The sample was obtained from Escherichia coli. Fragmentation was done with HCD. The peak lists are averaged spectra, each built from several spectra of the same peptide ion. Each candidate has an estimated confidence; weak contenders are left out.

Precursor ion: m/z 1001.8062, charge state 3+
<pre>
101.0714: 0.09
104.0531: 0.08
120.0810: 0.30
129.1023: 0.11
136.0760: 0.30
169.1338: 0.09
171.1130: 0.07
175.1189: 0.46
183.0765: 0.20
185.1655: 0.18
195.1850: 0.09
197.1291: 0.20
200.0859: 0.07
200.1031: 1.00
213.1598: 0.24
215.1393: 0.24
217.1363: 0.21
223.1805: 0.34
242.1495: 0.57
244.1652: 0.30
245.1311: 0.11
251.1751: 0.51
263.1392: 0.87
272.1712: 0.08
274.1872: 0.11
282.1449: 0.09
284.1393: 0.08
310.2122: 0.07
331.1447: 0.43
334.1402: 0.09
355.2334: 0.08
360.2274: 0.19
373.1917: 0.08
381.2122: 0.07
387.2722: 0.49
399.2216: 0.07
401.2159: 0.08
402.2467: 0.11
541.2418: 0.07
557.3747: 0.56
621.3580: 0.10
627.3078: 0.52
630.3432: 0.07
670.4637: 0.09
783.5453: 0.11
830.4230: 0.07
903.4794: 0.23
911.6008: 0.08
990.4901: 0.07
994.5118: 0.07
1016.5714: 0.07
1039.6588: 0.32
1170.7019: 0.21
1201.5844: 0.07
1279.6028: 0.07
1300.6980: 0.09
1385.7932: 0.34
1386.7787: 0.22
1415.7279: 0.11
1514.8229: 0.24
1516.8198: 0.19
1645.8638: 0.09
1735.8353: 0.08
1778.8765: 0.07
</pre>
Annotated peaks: Q immonium at 101.07, M immonium at 104.05, F immonium at 120.08, Y immonium at 136.08, y1 at 175.12, b2-NH3 at 183.08, b2 at 200.10, y2 at 274.19, b3 at 331.14, internal-QMI at 373.19, y3 at 402.25, b5-H2O at 541.24, y14-H2O²⁺ at 830.42, y8 at 903.48, y9 at 1016.57, y11 at 1300.70, y12 at 1415.73
Best candidate: AQMIN[Deamidated]SYDN[Deamidated]SVTYVDHFISSVIDQVR (90%)
PTMs: deamidation on N5 and deamidation on N9
Formula: C131H199N33O46S
Monoisotopic mass: 3002.3968 Da
Intensity explained: 29%
Backbone bonds with an ion: 9 of 25
From protein: Kdo(2)-lipid A phosphoethanolamine 7''-transferase (eptB, P37661)
Protein's organism: Escherichia coli